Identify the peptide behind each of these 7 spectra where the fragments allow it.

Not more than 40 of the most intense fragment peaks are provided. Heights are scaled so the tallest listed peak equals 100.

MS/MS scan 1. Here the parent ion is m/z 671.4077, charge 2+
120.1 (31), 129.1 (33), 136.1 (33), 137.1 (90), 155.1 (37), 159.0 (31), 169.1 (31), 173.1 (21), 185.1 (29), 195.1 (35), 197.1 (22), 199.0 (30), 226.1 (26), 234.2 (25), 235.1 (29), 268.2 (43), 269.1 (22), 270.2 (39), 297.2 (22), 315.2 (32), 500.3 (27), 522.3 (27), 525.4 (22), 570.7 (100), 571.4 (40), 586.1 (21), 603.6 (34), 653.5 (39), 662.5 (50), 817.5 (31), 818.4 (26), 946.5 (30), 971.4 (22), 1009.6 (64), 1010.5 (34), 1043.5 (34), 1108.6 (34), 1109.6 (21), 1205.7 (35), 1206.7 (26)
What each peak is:
y1 +K(+8.01) 155.1
y2 +L 268.2
y4 +EQ 525.4
y9 1009.6
y10 +V 1108.6
y11 +P 1205.7
y11²⁺ 603.6
b2 +K(+8.01)P 234.2
b8 817.5
b9 +E 946.5
y1-H2O 137.1
b3-H2O 315.2
parent-H2O²⁺ 662.5
y9 iso1 1010.5
y10 iso1 1109.6
y11 iso1 1206.7
Proposed peptides:
#1 K(+8.01)PVGSLNIEQLK(+8.01) | 99%

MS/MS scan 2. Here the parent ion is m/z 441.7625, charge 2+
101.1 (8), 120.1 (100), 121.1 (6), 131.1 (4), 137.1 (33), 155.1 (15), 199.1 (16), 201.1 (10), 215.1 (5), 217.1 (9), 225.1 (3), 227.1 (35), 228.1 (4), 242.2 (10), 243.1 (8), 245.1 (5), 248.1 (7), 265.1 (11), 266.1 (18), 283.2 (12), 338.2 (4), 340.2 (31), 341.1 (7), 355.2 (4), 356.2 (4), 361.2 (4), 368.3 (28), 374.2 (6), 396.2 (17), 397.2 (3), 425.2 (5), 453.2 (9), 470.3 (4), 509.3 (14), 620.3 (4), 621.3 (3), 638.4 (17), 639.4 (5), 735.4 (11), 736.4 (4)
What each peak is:
y1 +K(+8.01) 155.1
y2 +Q 283.2
y3 +L 396.2
y4 +I 509.3
y5 +E 638.4
y6 +P 735.4
y6²⁺ 368.3
b2 +FP 245.1
b3 +E 374.2
y1-H2O 137.1
y2-H2O 265.1
y2-NH3 266.1
y5-H2O 620.3
b2-H2O 227.1
a2 217.1
y3 iso1 397.2
y5 iso1 639.4
y6 iso1 736.4
Proposed peptides:
#1 FPEILQK(+8.01) | 99%

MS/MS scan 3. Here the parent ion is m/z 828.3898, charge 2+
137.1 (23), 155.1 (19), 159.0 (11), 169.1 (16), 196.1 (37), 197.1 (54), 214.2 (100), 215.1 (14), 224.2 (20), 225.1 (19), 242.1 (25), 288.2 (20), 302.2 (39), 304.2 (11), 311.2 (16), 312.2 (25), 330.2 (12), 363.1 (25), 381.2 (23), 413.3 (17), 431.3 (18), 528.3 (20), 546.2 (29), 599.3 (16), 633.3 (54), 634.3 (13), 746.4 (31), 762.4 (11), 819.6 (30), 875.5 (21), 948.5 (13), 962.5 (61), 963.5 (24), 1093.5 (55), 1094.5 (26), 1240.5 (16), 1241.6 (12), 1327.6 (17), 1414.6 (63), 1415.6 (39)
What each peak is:
y1 +K(+8.01) 155.1
y2 +F 302.2
y3 +E 431.3
y5 +SD 633.3
y6 +I 746.4
y7 +E 875.5
y8 +S 962.5
y9 +M 1093.5
y10 +F 1240.5
y11 +S 1327.6
y12 +S 1414.6
b2 +QI 242.1
y1-H2O 137.1
y3-H2O 413.3
y4-H2O 528.3
b2-H2O 224.2
b3-H2O 311.2
b3-NH3 312.2
a2 214.2
y4 or b5-NH3 546.2
parent-H2O²⁺ 819.6
y5 iso1 634.3
y8 iso1 963.5
y9 iso1 1094.5
y10 iso1 1241.6
y12 iso1 1415.6
Proposed peptides:
#1 QISSFMSEISDEFK(+8.01) | 99%

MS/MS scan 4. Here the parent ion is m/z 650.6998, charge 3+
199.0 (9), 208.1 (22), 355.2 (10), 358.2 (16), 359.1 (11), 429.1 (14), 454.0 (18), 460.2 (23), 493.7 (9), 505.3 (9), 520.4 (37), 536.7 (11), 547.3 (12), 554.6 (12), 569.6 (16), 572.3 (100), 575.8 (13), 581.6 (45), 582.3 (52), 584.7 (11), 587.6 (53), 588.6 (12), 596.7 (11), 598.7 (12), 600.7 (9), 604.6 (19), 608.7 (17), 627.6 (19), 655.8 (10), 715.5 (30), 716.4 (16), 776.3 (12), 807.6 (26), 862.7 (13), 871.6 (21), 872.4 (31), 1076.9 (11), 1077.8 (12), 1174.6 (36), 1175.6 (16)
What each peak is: nothing assigned
Proposed peptides: no confident match

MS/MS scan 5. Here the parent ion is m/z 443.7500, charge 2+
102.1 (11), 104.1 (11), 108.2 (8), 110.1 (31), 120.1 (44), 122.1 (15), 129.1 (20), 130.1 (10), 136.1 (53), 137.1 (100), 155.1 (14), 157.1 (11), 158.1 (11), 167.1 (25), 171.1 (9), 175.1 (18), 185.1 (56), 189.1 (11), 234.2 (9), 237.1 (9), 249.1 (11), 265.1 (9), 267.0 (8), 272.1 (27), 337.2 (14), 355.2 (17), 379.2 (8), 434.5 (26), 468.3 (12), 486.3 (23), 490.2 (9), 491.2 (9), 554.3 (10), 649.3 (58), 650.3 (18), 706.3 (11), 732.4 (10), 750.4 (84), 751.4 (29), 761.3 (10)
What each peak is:
y1 +R(+10.01) 185.1
y3 +GL 355.2
y4 +M 486.3
y5 +Y 649.3
y6 +T 750.4
y1-H2O 167.1
y3-H2O 337.2
y6-H2O 732.4
immonium M 104.1
immonium Y 136.1
y5 iso1 650.3
y6 iso1 751.4
Proposed peptides:
#1 K(+8.01)TYMGLR(+10.01) | 99%

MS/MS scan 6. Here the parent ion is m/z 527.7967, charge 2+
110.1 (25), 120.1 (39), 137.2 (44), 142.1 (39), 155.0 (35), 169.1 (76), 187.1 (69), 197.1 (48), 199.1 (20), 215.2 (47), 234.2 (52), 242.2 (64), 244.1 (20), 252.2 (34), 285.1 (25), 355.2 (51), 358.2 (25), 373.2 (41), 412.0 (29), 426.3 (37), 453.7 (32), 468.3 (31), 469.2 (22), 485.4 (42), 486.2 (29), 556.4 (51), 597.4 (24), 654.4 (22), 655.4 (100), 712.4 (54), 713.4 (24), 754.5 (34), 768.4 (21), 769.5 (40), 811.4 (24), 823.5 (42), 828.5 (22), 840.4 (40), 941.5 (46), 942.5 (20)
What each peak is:
y1 +K(+8.01) 155.0
y2 +S 242.2
y3 +I 355.2
y4 +I 468.3
y5 +E 597.4
y6 +D 712.4
y7 +Q 840.4
y8 +T 941.5
b2 +LT 215.2
y1-H2O 137.2
b2-H2O 197.1
a2 187.1
y6 iso1 713.4
y8 iso1 942.5
Proposed peptides:
#1 LTQDEIISK(+8.01) | 99%

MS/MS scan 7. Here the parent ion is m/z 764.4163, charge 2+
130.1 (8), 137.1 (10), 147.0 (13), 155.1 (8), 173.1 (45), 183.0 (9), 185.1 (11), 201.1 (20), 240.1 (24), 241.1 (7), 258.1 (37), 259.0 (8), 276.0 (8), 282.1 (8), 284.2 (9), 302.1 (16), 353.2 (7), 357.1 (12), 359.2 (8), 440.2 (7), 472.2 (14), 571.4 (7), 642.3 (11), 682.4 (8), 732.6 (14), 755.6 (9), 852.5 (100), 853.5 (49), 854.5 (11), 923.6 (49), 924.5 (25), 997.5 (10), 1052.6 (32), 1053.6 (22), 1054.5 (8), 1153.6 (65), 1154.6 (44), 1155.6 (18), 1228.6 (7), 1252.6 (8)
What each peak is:
y1 +R(+10.01) 185.1
y4 +VTS 472.2
y5 +V 571.4
y6 +A 642.3
y8 +PI 852.5
y9 +A 923.6
y10 +E 1052.6
y11 +T 1153.6
y12 +V 1252.6
b3 +SST 276.0
b3-H2O 258.1
b4-H2O 357.1
a2 147.0
a13 1228.6
y8 iso1 853.5
y9 iso1 924.5
y10 iso1 1053.6
y11 iso1 1154.6
Proposed peptides:
#1 SSTVTEAPIAVVTSR(+10.01) | 99%

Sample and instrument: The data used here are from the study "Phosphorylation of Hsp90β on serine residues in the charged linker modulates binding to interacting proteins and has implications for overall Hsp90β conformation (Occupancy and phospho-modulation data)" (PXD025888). Organism: Homo sapiens. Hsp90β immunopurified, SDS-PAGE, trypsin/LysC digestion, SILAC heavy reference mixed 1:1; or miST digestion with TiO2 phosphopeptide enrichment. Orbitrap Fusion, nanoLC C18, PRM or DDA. Acquisition was done on Orbitrap Fusion. Low-resolution MS/MS; allow 0.5 m/z on fragment masses.